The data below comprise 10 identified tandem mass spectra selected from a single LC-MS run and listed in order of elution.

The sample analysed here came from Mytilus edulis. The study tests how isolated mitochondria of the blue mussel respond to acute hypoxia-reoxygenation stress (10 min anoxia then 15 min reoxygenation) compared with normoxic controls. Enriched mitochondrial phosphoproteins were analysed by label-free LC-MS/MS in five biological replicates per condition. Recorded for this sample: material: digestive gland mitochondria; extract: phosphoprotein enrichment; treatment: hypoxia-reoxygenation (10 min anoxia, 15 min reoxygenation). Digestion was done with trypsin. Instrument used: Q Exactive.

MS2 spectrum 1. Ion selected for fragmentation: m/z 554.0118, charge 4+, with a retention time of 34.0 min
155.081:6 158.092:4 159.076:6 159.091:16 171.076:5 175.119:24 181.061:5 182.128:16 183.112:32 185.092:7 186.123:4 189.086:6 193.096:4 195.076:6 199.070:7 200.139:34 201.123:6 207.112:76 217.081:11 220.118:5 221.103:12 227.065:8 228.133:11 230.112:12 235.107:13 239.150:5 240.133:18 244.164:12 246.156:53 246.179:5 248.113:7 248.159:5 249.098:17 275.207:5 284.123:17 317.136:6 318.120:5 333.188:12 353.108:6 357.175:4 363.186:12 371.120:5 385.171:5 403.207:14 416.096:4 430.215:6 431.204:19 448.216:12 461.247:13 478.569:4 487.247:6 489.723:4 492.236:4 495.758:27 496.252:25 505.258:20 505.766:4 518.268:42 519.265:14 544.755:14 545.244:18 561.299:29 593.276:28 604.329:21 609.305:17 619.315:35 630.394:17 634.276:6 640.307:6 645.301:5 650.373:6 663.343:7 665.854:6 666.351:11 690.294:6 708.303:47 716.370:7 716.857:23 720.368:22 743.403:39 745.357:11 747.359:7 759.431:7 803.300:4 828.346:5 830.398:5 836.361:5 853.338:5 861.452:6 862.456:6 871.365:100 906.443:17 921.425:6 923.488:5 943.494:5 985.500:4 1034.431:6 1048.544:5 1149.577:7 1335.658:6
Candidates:
1. TQSTASQDHHTIWTTGQSAR (confidence 0.90)
Peaks accounted for:
158.092  y1-NH3+
159.091  W immonium
175.119  y1+
230.112  b2+
246.156  y2+
333.188  y3+
461.247  y4+
518.268  y5+
619.315  y6+
645.301  b12-H2O++
720.368  y7+
906.443  y8+

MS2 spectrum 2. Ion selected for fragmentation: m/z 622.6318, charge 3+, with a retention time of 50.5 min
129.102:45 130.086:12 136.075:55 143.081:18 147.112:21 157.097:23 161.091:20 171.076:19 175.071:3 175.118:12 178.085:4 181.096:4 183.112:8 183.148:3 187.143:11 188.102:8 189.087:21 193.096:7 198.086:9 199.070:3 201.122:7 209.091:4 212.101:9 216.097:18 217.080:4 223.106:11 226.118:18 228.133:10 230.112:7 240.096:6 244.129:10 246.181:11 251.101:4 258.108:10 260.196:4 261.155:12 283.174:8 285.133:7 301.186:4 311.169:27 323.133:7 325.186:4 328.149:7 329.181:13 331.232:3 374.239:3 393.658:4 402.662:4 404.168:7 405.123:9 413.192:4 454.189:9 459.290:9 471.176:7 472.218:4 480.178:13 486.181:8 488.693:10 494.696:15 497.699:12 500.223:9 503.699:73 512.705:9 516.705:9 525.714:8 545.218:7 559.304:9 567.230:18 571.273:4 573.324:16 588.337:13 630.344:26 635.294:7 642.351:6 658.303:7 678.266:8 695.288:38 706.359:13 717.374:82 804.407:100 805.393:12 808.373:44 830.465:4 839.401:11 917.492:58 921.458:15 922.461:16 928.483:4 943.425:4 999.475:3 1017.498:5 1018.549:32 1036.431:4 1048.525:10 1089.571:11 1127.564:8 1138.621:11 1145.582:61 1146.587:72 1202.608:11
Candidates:
1. STSSDDKPMSISGPTEVK (confidence 0.99)
Peaks accounted for:
129.102  y1-H2O+
130.086  y1-NH3+
147.112  y1+
161.091  a2+
171.076  b2-H2O+
189.087  b2+
246.181  y2+
258.108  b3-H2O+
328.149  int(PTE)
405.123  int(SSDD)
472.218  int(DKPM)
573.324  y5+
630.344  y6+
717.374  y7+
830.465  y8+
839.401  y16++
917.492  y9+
1036.431  b10+
1048.525  y10+
1127.564  y11-H2O+
1145.582  y11+
1146.587  y11+ isotope
Further peaks fit a co-eluting peptide: VGATISEEQALK/2 at m/z 623.34, with b2+ 157.097, b3+ 228.133, y2+ 260.196, b4+ 329.181, y3+ 331.232, y4+ 459.290, y5+ 588.337, y7+ 804.407, y10+ 1089.571

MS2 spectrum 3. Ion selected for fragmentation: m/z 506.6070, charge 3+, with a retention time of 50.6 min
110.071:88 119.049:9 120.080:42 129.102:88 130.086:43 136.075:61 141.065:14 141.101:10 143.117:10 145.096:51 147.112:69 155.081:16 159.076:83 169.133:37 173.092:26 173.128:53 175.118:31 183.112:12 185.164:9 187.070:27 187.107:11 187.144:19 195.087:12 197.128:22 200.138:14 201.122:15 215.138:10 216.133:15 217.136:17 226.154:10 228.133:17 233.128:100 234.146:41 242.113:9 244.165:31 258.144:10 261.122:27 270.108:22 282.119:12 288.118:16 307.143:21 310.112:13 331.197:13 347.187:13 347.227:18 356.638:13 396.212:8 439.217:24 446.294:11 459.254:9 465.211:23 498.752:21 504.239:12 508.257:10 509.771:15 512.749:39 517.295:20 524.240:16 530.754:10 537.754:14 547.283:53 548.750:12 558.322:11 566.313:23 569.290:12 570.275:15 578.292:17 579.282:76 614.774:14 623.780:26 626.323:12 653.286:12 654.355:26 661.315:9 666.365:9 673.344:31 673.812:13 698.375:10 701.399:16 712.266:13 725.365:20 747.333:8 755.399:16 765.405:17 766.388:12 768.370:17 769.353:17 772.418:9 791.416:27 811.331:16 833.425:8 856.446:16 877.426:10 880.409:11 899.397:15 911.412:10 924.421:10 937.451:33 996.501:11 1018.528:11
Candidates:
1. DATVLNIHHGIAEK (confidence 0.99)
Peaks accounted for:
110.071  H immonium
129.102  y1-H2O+
130.086  y1-NH3+
147.112  y1+
159.076  a2+
187.070  b2+
258.144  y2-H2O+
270.108  b3-H2O+
288.118  b3+
347.187  y3+
396.212  y7++
509.771  y9++
517.295  y5+
566.313  y10++
654.355  y6+
666.365  y12++
791.416  y7+
1018.528  y9+

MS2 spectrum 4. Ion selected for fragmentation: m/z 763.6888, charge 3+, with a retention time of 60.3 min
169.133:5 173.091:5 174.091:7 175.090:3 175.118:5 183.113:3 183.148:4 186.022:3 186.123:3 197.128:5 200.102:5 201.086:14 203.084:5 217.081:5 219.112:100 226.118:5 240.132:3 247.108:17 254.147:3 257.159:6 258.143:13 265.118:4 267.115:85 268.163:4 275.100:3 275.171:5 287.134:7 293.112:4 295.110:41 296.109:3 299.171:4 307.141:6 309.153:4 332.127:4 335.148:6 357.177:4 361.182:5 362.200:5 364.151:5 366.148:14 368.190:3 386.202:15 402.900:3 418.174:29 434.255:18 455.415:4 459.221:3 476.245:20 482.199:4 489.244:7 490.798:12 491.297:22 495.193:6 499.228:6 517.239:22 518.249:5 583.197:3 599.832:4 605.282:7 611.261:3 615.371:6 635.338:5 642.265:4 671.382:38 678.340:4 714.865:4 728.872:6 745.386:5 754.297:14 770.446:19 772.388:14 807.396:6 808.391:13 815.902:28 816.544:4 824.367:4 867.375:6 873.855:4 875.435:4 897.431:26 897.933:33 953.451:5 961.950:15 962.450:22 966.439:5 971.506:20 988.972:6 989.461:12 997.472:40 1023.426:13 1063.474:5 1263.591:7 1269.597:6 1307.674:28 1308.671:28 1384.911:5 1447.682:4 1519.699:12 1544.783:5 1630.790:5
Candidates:
1. YMAEYSSEEARPGIVENSQK picked at isotope +1 (confidence 0.90)
Peaks accounted for:
173.091  y3-NH3++
257.159  y2-H2O+
258.143  y2-NH3+
267.115  a2+
268.163  int(PGI)
275.171  y2+
295.110  b2+
332.127  int(MAE)
362.200  y3+
364.151  int(AEY)
366.148  b3+
459.221  y4-NH3+
476.245  y4+
495.193  b4+
599.832  y11++
605.282  y5+
728.872  y13++
772.388  y14++
807.396  y15-NH3++
815.902  y15++
897.431  y16++
897.933  y16++ isotope
953.451  y17-NH3++
961.950  y17++
962.450  y17++ isotope
971.506  y9+
988.972  y18-NH3++
997.472  y18++
1630.790  y15+

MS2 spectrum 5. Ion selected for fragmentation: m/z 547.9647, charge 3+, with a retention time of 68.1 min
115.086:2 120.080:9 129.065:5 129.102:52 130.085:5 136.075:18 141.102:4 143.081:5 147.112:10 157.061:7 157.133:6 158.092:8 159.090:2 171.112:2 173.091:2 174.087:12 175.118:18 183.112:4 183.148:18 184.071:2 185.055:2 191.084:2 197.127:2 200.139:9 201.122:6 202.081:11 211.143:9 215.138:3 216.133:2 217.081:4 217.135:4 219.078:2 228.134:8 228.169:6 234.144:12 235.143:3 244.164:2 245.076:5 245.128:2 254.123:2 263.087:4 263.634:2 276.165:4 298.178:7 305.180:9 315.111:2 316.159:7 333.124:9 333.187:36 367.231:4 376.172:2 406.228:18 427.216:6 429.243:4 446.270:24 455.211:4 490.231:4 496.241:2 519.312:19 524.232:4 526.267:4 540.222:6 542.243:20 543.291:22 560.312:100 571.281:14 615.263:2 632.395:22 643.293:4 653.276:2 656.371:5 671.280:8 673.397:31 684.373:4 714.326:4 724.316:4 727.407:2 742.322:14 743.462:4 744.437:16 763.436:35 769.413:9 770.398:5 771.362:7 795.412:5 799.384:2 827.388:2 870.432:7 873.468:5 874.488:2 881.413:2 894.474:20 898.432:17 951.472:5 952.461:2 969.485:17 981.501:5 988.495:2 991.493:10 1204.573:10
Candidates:
1. VKPLSEDEALNLGTR (confidence 0.95)
Peaks accounted for:
158.092  y1-NH3+
175.118  y1+
211.143  b2-NH3+
228.169  b2+
276.165  y2+
316.159  y3-NH3+
333.187  y3+
427.216  int(PLSE)
429.243  y4-NH3+
446.270  y4+
542.243  int(PLSED)
543.291  y5-NH3+
560.312  y5+
656.371  y6-NH3+
673.397  y6+
727.407  y7-NH3+
744.437  y7+
769.413  b7+
873.468  y8+
881.413  b8-NH3+
951.472  b9-H2O+
952.461  b9-NH3+
969.485  b9+
988.495  y9+
1204.573  y11+

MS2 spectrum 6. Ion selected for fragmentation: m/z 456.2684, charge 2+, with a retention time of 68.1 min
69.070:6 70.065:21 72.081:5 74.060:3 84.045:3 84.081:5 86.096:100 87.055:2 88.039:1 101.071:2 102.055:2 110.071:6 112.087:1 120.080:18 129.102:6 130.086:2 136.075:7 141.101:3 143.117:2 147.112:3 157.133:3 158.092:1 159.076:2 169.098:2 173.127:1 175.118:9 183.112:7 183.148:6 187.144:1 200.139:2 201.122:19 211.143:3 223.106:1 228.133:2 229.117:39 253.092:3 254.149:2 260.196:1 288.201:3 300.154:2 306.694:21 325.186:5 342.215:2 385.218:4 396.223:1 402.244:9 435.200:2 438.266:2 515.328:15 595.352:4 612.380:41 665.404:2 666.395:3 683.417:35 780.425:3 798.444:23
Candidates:
1. IDAPLNIR (confidence 0.99)
Peaks accounted for:
70.065  P immonium
86.096  L/I immonium
87.055  N immonium
88.039  D immonium
112.087  R-NH3 immonium
141.101  int(AP-CO)
158.092  y1-NH3+
169.098  int(AP)
175.118  y1+
183.148  int(PL-CO)
200.139  int(LN-CO)
201.122  a2+
211.143  int(PL)
228.133  int(LN)
229.117  b2+
288.201  y2+
300.154  b3+
306.694  y5++
325.186  int(PLN)
342.215  y6++
385.218  y3-NH3+
396.223  int(APLN)
402.244  y3+
438.266  int(PLNI)
515.328  y4+
595.352  y5-NH3+
612.380  y5+
666.395  y6-NH3+
683.417  y6+
798.444  y7+

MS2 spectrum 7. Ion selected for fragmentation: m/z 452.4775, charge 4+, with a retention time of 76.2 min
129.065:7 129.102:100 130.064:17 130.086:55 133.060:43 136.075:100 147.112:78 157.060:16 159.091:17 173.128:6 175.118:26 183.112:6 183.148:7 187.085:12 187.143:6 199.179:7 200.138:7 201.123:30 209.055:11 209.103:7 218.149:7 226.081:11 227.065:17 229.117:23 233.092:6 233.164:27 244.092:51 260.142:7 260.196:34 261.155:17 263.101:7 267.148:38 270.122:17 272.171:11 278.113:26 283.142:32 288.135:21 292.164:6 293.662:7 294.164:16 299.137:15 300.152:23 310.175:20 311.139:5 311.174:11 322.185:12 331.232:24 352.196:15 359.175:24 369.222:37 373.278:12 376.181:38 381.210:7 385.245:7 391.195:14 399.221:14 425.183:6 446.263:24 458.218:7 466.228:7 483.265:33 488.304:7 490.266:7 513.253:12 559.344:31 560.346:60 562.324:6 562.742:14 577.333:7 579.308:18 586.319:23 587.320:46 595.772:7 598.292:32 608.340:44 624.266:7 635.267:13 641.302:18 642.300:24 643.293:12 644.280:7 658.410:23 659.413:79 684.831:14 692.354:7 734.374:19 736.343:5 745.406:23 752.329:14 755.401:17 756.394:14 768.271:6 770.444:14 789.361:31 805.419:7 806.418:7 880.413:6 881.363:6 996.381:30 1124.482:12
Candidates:
1. FYKDLEEHGAEDLIK (confidence 0.99)
Peaks accounted for:
129.102  y1-H2O+
130.086  y1-NH3+
136.075  Y immonium
147.112  y1+
187.143  y3++
260.196  y2+
283.142  a2+
311.139  b2+
373.278  y3+
488.304  y4+
595.772  b10++
684.831  y12++
745.406  y7+

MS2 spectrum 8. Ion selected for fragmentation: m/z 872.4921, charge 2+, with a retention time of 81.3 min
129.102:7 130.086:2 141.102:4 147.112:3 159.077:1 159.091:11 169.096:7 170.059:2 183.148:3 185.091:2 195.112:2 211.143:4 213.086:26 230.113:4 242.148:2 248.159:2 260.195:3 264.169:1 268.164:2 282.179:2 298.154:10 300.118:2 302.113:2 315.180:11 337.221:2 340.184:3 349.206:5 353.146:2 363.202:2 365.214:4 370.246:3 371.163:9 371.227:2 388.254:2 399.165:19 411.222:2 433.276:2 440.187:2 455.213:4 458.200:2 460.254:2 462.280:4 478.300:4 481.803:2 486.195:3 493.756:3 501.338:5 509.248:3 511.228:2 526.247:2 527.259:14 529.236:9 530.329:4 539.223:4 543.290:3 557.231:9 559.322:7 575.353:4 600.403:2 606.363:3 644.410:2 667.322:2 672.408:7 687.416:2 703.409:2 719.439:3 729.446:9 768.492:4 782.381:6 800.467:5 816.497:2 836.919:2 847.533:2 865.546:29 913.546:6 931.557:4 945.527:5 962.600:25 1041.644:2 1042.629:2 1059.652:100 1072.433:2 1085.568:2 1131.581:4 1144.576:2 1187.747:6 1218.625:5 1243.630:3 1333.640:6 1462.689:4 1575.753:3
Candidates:
1. ASPDWKPPPPAVIQLK (confidence 0.99)
Peaks accounted for:
129.102  y1-H2O+
130.086  y1-NH3+
141.102  int(PA-CO)
147.112  y1+
159.077  b2+
159.091  W immonium
169.096  int(PA)
185.091  int(SP)
195.112  int(PP)
213.086  int(PD)
242.148  int(IQ)
260.195  y2+
268.164  int(PAV)
300.118  int(SPD)
302.113  int(DW)
315.180  int(WK)
353.146  b4-H2O+
363.202  int(PPPA)
365.214  int(PPAV)
370.246  y3-H2O+
371.227  y3-NH3+
388.254  y3+
399.165  int(PDW)
433.276  y8++
460.254  int(PPPPA)
478.300  int(PPAVI)
481.803  y9++
486.195  int(SPDW)
501.338  y4+
527.259  int(PDWK)
529.236  a5+
530.329  y10++
539.223  b5-H2O+
557.231  b5+
559.322  int(PPPPAV)
575.353  int(PPPAVI)
600.403  y5+
606.363  int(PPAVIQ)
667.322  b6-H2O+
687.416  y12++
768.492  y7+
782.381  b7+
865.546  y8+
962.600  y9+
1042.629  y10-NH3+
1059.652  y10+
1144.576  b11+
1187.747  y11+
1243.630  b12+

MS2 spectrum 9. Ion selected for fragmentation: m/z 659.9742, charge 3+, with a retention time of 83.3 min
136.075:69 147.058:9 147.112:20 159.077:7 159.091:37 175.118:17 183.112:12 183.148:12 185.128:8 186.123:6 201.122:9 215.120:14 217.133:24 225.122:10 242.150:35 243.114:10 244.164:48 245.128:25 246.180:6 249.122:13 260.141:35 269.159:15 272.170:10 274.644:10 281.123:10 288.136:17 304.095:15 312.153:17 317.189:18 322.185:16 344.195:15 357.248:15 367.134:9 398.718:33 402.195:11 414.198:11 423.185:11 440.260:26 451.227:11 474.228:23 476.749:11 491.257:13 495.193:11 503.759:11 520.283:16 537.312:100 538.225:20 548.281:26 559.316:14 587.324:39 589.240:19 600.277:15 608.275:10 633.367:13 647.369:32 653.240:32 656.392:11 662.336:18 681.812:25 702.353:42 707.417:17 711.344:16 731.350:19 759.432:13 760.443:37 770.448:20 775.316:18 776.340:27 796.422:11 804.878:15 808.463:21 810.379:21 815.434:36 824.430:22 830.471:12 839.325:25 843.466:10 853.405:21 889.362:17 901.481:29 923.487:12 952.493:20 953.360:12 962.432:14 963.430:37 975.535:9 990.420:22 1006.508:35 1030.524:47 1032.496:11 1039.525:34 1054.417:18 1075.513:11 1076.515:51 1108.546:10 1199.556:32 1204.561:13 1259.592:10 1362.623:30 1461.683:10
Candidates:
1. TGNPFVYC[Carbamidomethyl]SHLDLGNQR (confidence 0.90)
Peaks accounted for:
136.075  Y immonium
159.077  b2+
175.118  y1+
245.128  a3+
344.195  int(PFV)
476.749  y8++
587.324  y5+
600.277  y10++
681.812  y11++
702.353  y6+
731.350  y12++
804.878  y13++
815.434  y7+
853.405  y14++
952.493  y8+
1039.525  y9+
1199.556  y10+
1362.623  y11+
1461.683  y12+

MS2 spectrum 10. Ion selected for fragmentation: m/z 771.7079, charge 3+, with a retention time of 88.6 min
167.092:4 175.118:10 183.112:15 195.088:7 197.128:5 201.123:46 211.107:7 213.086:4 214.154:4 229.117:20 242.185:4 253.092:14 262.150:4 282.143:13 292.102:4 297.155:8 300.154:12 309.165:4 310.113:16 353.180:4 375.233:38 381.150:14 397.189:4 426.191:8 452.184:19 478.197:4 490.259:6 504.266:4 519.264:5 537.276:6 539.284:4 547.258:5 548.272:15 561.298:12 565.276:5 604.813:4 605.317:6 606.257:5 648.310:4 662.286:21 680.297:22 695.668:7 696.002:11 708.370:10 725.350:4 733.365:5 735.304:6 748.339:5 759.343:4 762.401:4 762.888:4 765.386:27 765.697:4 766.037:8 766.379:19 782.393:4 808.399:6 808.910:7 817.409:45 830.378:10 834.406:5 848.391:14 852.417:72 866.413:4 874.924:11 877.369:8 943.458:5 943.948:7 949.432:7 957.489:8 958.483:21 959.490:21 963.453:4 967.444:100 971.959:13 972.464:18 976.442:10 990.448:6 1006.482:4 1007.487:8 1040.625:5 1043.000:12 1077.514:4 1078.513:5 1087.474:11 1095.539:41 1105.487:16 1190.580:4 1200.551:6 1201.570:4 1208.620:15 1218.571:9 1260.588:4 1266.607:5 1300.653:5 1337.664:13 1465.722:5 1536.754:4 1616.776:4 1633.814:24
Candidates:
1. EVAAGHDPAQELKDSGFADLSR (confidence 0.99)
Peaks accounted for:
167.092  int(GH-CO)
175.118  y1+
195.088  int(GH)
201.123  a2+
211.107  b2-H2O+
213.086  int(DP)
229.117  b2+
242.185  int(LK)
253.092  int(HD)
262.150  y2+
282.143  b3-H2O+
297.155  int(PAQ)
300.154  b3+
310.113  int(GHD)
353.180  b4-H2O+
375.233  y3+
381.150  int(AGHD)
490.259  y4+
537.276  a6+
539.284  int(PAQEL)
547.258  b6-H2O+
548.272  y10++
561.298  y5+
565.276  b6+
604.813  y11++
662.286  b7-H2O+
680.297  b7+
695.668  y20+++
696.002  y20+++ isotope
708.370  y6+
733.365  y13++
759.343  b8-H2O+
765.386  y7+
765.697  precursor-H2O+++
766.037  precursor-NH3+++
808.399  y15-H2O++
817.409  y15++
830.378  b9-H2O+
834.406  y8-H2O+
848.391  b9+
852.417  y8+
866.413  y16-NH3++
874.924  y16++
943.458  y17++
949.432  y9-H2O+
963.453  y18-NH3++
967.444  y9+
971.959  y18++
972.464  y18++ isotope
976.442  b10+
1007.487  y19++
1043.000  y20++
1078.513  y10-NH3+
1087.474  b11-H2O+
1095.539  y10+
1105.487  b11+
1190.580  a12+
1200.551  b12-H2O+
1208.620  y11+
1218.571  b12+
1337.664  y12+
1465.722  y13+
1536.754  y14+
1616.776  y15-NH3+
1633.814  y15+